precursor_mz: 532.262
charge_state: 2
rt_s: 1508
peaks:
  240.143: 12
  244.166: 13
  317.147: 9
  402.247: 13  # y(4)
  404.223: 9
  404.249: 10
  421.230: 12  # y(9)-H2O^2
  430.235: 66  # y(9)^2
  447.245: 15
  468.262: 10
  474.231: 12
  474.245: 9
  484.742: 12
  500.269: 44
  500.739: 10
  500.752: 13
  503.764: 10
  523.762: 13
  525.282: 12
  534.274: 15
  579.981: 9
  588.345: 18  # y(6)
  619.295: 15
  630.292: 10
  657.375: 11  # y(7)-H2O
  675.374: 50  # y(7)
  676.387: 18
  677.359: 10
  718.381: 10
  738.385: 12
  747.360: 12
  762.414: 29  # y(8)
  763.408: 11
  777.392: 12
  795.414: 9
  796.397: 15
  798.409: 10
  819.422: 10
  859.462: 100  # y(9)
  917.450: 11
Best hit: GM[Oxidation]PSSSVLGGR
Est. probability: 99%
Modified residues: oxidation on M2
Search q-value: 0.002
Measured neutral mass: 1062.509 Da

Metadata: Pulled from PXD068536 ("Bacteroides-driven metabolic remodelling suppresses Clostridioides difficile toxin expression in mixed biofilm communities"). Species sampled: Phocaeicola dorei CL02T00C15. Conditions of this sample: strain: CL02T00C15; medium: SAB+ broth. The digesting enzyme was trypsin. Acquisition was done on timsTOF Pro.